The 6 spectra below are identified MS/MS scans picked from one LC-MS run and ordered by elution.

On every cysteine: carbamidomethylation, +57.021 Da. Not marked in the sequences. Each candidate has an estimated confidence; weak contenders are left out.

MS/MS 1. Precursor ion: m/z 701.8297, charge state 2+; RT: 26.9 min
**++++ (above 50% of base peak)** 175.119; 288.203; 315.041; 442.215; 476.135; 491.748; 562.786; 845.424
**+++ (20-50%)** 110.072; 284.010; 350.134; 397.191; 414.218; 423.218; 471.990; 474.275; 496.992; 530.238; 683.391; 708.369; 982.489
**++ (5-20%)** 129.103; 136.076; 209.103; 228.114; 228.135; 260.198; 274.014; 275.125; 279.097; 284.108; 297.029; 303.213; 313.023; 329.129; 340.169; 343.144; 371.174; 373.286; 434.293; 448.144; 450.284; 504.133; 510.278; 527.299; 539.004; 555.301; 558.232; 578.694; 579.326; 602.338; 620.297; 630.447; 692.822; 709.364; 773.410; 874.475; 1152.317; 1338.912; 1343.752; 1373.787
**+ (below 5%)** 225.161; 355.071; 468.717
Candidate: YDAAHHEEFKR, high
Modifications: none
Bonds covered: 10 of 10
Species: Homo sapiens
Observed mass: 1401.645 Da
Ions assigned:
845.424,y6
175.119,y1
562.786,y9 2+
491.748,y7 2+
708.369,y5
110.072,immonium H
982.489,y7
530.238,a5
350.134,b3
423.218,y6 2+
579.326,y4
450.284,y3
620.297,y10 2+
558.232,b5
136.076,immonium Y
279.097,b2
692.822,parent-H2O 2+
275.125,internal-HH
209.103,internal-AH
303.213,y2

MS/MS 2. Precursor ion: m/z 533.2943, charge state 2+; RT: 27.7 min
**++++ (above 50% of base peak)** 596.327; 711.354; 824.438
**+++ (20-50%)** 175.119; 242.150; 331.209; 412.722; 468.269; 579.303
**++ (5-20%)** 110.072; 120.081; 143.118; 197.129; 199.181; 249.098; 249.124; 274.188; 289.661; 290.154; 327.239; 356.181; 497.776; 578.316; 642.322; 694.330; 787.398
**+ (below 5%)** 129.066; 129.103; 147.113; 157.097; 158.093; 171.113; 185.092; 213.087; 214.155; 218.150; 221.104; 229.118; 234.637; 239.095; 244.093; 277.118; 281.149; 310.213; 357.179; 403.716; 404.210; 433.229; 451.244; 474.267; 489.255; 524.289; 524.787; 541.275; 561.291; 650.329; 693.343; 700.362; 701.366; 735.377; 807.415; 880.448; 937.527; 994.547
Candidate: AGLLDQHGVR, high
Modifications: none
Bonds covered: 9 of 9
Species: Homo sapiens
Observed mass: 1064.574 Da
Ions assigned:
711.354,y6
596.327,y5
824.438,y7
242.150,b3
468.269,y4
331.209,y3
412.722,y7 2+
175.119,y1
579.303,y5-NH3
290.154,y5-NH3 2+
356.181,y6 2+
497.776,y9 2+
274.188,y2
143.118,internal-GL-CO
110.072,immonium H
694.330,y6-NH3
357.179,internal-LDQ
214.155,a3
735.377,b7
244.093,internal-DQ
171.113,internal-GL
807.415,y7-NH3
157.097,internal-GV
937.527,y8
129.103,internal-GV-CO
524.787,parent-H2O 2+ isotope
524.289,parent-H2O 2+
693.343,y6-H2O
158.093,y1-NH3
403.716,y7-H2O 2+
451.244,y4-NH3
404.210,y7-NH3 2+
994.547,y9
129.066,b2
229.118,internal-LD

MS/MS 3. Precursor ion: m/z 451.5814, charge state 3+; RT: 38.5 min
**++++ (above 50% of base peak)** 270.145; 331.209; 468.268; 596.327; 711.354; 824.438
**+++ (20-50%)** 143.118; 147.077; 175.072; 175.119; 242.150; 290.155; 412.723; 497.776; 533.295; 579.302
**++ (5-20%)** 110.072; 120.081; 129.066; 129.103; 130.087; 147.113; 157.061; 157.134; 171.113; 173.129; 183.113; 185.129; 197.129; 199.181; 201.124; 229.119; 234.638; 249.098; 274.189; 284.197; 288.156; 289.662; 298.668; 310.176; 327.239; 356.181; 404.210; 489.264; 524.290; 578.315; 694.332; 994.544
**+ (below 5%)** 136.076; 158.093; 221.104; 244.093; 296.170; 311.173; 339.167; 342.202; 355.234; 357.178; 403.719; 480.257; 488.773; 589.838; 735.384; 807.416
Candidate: SSLAGLLDQHGVR, high
Modifications: none
Bonds covered: 10 of 12
Species: Homo sapiens
Observed mass: 1351.722 Da
Ions assigned:
711.354,y6
596.327,y5
824.438,y7
270.145,b3-H2O
331.209,y3
468.268,y4
242.150,internal-LAG
412.723,y7 2+
497.776,y9 2+
533.295,y10 2+
147.077,a2
175.119,y1
143.118,internal-GL-CO
579.302,y5-NH3
175.072,b2
290.155,y5-NH3 2+
157.134,internal-LA-CO
129.066,internal-AG
356.181,y6 2+
173.129,internal-SL-CO
185.129,internal-LA
171.113,internal-GL
994.544,y9
201.124,internal-SL
183.113,internal-SL-H2O
288.156,b3
110.072,immonium H
157.061,b2-H2O
234.638,y4 2+
404.210,y7-NH3 2+
274.189,y2
524.290,y10-H2O 2+
229.119,internal-LD
489.264,y9-NH3 2+
298.668,y5 2+
694.332,y6-NH3
284.197,internal-GLL
807.416,y7-NH3
589.838,y11 2+
357.178,internal-LDQ
244.093,internal-DQ
355.234,internal-LAGL
158.093,y1-NH3
403.719,y7-H2O 2+
342.202,internal-LLD
488.773,y9-H2O 2+

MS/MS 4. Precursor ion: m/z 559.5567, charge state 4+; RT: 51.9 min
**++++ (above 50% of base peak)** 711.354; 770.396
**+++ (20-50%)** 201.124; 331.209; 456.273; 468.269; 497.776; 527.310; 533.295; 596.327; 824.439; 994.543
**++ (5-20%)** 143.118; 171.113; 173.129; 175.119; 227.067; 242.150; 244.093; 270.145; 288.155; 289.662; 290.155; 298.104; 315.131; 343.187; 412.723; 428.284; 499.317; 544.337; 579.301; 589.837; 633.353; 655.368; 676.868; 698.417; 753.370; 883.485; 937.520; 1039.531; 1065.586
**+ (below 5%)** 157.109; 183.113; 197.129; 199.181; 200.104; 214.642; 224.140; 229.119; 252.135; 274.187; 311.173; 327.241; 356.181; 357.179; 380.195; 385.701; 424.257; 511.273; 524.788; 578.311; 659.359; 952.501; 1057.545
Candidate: RWIAQDLSSLAGLLDQHGVR, high
Modifications: none
Bonds covered: 18 of 19
Species: Homo sapiens
Observed mass: 2234.198 Da
Ions assigned:
770.396,b6
711.354,y6
824.439,y7
596.327,y5
456.273,b3
527.310,b4
533.295,y10 2+
497.776,y9 2+
331.209,y3
468.269,y4
994.543,y9
201.124,internal-LS
412.723,y7 2+
242.150,internal-LAG
655.368,b5
173.129,internal-LS-CO
1065.586,y10
175.119,y1
270.145,internal-LSS-H2O
1039.531,b9-H2O
244.093,internal-QD
143.118,internal-GL-CO
676.868,y13 2+
579.301,y5-NH3
499.317,a4
315.131,internal-AQD
753.370,b6-NH3
883.485,b7
937.520,y8
589.837,y11 2+
633.353,y12 2+
290.155,y5-NH3 2+
343.187,b2
288.155,internal-LSS
171.113,internal-GL
356.181,y6 2+
385.701,b6 2+
1057.545,b9
952.501,b8-H2O
200.104,internal-AQ
183.113,internal-LS-H2O
274.187,y2
357.179,internal-QDL
157.109,y1-H2O
229.119,internal-DL

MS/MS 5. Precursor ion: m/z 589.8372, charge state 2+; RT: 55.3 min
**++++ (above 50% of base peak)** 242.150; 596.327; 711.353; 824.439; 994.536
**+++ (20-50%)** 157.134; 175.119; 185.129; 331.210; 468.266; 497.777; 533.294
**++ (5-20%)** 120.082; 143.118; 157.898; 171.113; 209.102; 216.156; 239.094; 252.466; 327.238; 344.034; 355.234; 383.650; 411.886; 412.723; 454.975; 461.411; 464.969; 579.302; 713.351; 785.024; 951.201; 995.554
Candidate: LAGLLDQHGVR, high
Modifications: none
Bonds covered: 9 of 10
Species: Homo sapiens
Observed mass: 1177.660 Da
Ions assigned:
711.353,y6
824.439,y7
596.327,y5
242.150,b3
994.536,y9
185.129,b2
468.266,y4
497.777,y9 2+
157.134,a2
533.294,y10 2+
331.210,y3
175.119,y1
412.723,y7 2+
579.302,y5-NH3
327.238,a4
355.234,b4
143.118,internal-GL-CO
171.113,internal-GL

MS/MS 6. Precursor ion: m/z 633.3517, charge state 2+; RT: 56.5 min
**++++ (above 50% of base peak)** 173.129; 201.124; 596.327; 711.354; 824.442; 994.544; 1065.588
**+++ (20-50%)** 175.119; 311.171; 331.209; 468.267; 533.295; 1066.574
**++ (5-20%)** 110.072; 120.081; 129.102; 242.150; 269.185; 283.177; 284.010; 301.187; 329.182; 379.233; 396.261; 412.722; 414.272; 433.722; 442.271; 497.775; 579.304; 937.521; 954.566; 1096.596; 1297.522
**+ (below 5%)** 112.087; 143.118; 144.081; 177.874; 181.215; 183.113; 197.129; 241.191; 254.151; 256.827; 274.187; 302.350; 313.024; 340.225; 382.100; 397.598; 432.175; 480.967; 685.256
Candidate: SLAGLLDQHGVR, high
Modifications: none
Bonds covered: 10 of 11
Species: Homo sapiens
Observed mass: 1264.689 Da
Ions assigned:
173.129,a2
711.354,y6
824.442,y7
596.327,y5
994.544,y9
1065.588,y10
201.124,b2
175.119,y1
331.209,y3
468.267,y4
533.295,y10 2+
311.171,b4-H2O
497.775,y9 2+
937.521,y8
412.722,y7 2+
242.150,internal-LAG
579.304,y5-NH3
329.182,b4
110.072,immonium H
414.272,a5
442.271,b5
301.187,a4
183.113,b2-H2O
254.151,b3-H2O
274.187,y2
112.087,immonium R-NH3

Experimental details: The specimen is from Homo sapiens. Fragmentation type: HCD.